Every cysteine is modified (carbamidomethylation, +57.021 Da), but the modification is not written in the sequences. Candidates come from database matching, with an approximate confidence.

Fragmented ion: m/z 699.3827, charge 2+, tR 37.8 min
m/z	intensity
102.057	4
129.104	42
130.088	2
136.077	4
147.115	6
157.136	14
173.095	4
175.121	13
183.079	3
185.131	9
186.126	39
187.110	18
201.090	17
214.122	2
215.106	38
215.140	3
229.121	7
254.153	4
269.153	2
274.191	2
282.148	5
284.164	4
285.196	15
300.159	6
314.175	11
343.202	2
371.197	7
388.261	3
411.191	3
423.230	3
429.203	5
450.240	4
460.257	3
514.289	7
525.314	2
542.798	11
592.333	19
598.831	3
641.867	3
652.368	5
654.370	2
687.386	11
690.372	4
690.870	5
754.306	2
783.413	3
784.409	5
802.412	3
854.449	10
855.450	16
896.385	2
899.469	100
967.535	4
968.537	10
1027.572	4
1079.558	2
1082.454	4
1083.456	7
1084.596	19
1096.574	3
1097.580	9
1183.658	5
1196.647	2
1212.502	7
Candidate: DVVGKPDNLGIDR, firm, 99%
Elemental formula: C59H100N18O21 | Calculated mass: 1396.7310 Da | Matched intensity: 60% | Backbone bonds with an ion: 9 of 12 | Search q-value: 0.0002 | Measured neutral mass: 1396.751 Da | Order taken from the database: N8-L9, G10-D12
Peak identities:
y(1)	175.121
GK internal	186.126
a(2)	187.110
b(2)	215.106
ID internal	229.121
VGK internal	285.196
b(3)	314.175
a(4)	343.202
b(4)	371.197
y(8) 2+	450.240
y(4)	460.257
y(9) 2+	514.289
y(10) 2+	542.798
y(11) 2+	592.333
y(12) 2+	641.867
y(6)	687.386
precursor-H2O 2+	690.372
precursor-NH3 2+	690.870
y(7)-H2O	784.409
y(7)	802.412
y(8)	899.469
y(9)	1027.572
y(10)	1084.596
y(11)	1183.658
Likely also present: EAVEIAEEHAGLK [z=2] - y(1) 147.115, b(2) 201.090, b(3) 300.159, y(4) 388.261, b(4) 429.203, y(6) 654.370, y(7) 783.413, y(8) 854.449, y(9) 967.535, y(10) 1096.574

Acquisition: The proteins were cleaved with trypsin. Peptides were fragmented with HCD and the spectra were recorded on Q Exactive HF-X.